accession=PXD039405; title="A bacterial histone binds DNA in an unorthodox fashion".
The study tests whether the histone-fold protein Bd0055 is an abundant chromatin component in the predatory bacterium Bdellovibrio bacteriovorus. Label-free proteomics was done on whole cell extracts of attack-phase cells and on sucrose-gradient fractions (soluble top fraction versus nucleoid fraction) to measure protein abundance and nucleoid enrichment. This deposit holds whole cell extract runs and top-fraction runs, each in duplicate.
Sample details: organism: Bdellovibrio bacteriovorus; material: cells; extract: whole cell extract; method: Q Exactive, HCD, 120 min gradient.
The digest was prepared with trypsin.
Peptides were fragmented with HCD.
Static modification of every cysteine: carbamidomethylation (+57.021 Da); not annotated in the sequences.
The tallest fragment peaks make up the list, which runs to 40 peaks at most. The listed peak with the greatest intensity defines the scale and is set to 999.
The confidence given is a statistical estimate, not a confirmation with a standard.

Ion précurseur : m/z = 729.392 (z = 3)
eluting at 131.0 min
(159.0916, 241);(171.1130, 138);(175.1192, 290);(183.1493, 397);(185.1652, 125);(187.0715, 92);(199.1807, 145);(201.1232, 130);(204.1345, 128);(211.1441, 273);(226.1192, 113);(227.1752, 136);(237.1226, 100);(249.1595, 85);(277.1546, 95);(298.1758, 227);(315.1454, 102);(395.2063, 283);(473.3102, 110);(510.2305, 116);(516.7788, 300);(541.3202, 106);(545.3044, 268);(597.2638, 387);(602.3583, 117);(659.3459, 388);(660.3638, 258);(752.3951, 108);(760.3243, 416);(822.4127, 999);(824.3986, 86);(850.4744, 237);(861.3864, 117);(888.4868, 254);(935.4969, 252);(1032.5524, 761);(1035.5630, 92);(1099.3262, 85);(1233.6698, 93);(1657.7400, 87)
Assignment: LLWQLVNTGEPLYNGEAIR
Match confidence: probable
Molecular formula: C100H156N26O29 | Calculated mass: 2185.1532 Da | Matched intensity: 60% | Bond coverage: 8 of 18 | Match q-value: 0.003 | Neutral mass: 2185.154 Da
Peak assignments:
  159.0916 W immonium
  175.1192 y1
  183.1493 internal-PL-CO
  187.0715 internal-GE
  199.1807 a2
  211.1441 internal-PL
  227.1752 b2
  249.1595 internal-LY-CO
  277.1546 internal-LY
  315.1454 internal-WQ
  516.7788 y9^2
  541.3202 b4
  545.3044 y5
  659.3459 y6
  822.4127 y7
  850.4744 b7-NH3
  935.4969 y8
  1032.5524 y9
  1233.6698 b11-H2O